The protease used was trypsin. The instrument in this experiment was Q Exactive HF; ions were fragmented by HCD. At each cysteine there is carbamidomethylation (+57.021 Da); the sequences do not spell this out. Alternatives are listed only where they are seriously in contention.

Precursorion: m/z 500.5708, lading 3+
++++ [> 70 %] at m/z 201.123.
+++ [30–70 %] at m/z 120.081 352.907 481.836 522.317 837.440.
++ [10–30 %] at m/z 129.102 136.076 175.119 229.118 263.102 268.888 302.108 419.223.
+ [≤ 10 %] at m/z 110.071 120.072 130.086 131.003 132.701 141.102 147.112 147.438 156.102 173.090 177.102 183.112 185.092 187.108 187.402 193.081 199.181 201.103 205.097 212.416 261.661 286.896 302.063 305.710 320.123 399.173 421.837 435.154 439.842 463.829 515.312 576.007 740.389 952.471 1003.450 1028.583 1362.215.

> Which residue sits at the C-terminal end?
Arginine (R)

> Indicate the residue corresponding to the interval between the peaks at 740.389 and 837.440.
The difference is 97.051, which corresponds to proline (P), residue mass 97.053.

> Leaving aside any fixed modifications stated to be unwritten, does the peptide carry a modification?
The answer is no.

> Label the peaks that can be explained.
m/z 175.119: y1
m/z 522.317: y4
m/z 261.661: y4++
m/z 740.389: y6
m/z 837.440: y7
m/z 419.223: y7++
m/z 952.471: y8
m/z 229.118: b2
m/z 201.123: a2
m/z 177.102: GF-CO internal
m/z 185.092: PS internal
m/z 205.097: GF internal
m/z 263.102: FD internal
m/z 320.123: DGF internal
m/z 435.154: DGFD internal
m/z 110.071: imm H
m/z 120.081: imm F

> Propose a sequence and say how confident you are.
DIDGFDPSMPHIR
Match probability: 0.99
Not ruled out: nothing close

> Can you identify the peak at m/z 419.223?
The ion y7++ gives the peak at m/z 419.223; it corresponds to the last 7 residues (PSMPHIR), charge 2+.